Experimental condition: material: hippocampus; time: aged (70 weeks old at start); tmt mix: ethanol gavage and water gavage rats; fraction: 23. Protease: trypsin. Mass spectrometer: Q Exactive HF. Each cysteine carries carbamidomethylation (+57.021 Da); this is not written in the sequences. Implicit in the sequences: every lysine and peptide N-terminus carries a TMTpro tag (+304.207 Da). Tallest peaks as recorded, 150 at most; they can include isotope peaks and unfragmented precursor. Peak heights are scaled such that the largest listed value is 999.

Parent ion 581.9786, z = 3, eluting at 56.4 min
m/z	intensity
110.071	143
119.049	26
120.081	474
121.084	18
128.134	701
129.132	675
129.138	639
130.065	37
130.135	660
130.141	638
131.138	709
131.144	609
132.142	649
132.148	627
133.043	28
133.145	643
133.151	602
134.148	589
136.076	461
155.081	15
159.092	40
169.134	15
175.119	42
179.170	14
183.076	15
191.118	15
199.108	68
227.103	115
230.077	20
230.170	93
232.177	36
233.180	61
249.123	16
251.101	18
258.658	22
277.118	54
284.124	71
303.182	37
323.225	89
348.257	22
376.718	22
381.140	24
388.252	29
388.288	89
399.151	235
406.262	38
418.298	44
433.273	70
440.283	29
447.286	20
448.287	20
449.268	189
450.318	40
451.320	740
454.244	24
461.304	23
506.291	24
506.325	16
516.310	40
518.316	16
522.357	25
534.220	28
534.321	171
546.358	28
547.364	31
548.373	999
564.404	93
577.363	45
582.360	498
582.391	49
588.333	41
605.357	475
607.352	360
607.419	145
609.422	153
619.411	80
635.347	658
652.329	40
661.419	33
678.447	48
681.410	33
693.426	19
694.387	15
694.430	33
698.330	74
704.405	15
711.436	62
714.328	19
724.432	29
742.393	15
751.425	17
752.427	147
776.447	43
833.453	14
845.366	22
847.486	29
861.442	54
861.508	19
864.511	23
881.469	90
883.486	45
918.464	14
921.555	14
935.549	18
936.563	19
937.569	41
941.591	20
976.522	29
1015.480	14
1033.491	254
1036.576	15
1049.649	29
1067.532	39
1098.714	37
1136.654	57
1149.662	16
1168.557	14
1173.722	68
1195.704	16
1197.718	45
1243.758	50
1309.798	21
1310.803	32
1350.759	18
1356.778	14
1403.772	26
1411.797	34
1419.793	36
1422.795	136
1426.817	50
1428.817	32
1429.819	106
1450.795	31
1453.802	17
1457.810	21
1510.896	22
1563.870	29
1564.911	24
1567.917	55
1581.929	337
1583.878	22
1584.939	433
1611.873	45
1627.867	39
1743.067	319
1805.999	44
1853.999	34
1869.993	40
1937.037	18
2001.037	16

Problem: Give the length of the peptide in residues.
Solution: 10 residues in total.

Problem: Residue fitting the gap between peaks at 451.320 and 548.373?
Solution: Difference 97.053, in line with proline (P) (residue mass 97.053).

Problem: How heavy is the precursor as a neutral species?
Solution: In daltons, 1742.914, from (m/z − 1.00728) × 3.

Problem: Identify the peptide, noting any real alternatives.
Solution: SGWPEGDYPK, secure

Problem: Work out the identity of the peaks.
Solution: 548.373: y2 | 451.320: y1 | 131.138: reporter ion | 128.134: reporter ion | 129.132: reporter ion | 130.135: reporter ion | 635.347: b3 | 132.142: reporter ion | 133.145: reporter ion | 129.138: reporter ion | 130.141: reporter ion | 132.148: reporter ion | 131.144: reporter ion | 133.151: reporter ion | 134.148: reporter ion | 136.076: imm. Y | 607.352: a3 | 1033.491: b7 | 399.151: internal PEGD | 449.268: b2 | 284.124: internal PEG | 711.436: y3 | 861.442: b5 | 883.486: y5 | 159.092: imm. W | 693.426: y3-H2O | 1015.480: b7-H2O | 833.453: a5 | 918.464: b6

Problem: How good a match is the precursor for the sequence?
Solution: Theory gives m/z 581.9781; the error is then +0.9 ppm.

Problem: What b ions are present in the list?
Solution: b2, b3, b5, b6 and b7.

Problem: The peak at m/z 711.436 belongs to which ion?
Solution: What appears at m/z 711.436 is y3, namely the last 3 residues (YPK), charge 1+.